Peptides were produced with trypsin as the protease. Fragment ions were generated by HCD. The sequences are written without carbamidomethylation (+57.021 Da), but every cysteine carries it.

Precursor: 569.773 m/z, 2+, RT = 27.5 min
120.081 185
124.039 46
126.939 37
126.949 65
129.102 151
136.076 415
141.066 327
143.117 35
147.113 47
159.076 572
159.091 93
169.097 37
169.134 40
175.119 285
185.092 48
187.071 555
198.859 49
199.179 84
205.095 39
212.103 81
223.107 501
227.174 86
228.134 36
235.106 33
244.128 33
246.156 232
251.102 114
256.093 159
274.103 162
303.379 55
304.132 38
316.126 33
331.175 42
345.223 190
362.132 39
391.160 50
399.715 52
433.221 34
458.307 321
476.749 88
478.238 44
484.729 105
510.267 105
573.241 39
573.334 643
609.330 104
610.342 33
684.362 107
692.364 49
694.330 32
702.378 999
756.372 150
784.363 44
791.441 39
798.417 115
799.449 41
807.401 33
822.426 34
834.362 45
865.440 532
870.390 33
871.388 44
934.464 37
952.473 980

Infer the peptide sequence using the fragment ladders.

Precursor m/z 569.773 at 2+ works out to 1137.531 Da neutral mass.

The y ions, taken from the C-terminus, build up from water plus a proton (19.018):
y1 175.119: +156.101 = R
y2 246.156: +71.037 = A
y3 345.223: +99.067 = V
y4 458.307: +113.084 = L/I
y5 573.334: +115.027 = D
y6 702.378: +129.044 = E
y7 865.440: +163.062 = Y
y8 952.473: +87.033 = S
Remainder from the last y ion to MH+: 186.07 = a gap that fits W, or A + D, or E + G (order open)

From the N-terminus, the b series, with one proton (1.007) as its origin:
b 187.071: +186.064 = a gap that fits W, or A + D, or E + G (order open)
b 274.103: +87.032 = S

From these steps alone: [gap 186.064]SYEDLVAR. L = Leu or Ile.

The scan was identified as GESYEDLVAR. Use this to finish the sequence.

GE weighs 186.064, for the gap of 186.064.
Calculated mass 1137.530 Da; observed 1137.531 Da.

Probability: 99%
Labelled peaks: 136.076 [immonium Y], 159.076 [a(2)], 175.119 [y(1)], 187.071 [b(2)], 223.107 [internal SY-CO], 246.156 [y(2)], 251.102 [internal SY], 256.093 [b(3)-H2O], 274.103 [b(3)], 345.223 [y(3)], 433.221 [y(7)++], 458.307 [y(4)], 573.334 [y(5)], 684.362 [y(6)-H2O], 702.378 [y(6)], 865.440 [y(7)], 934.464 [y(8)-H2O], 952.473 [y(8)]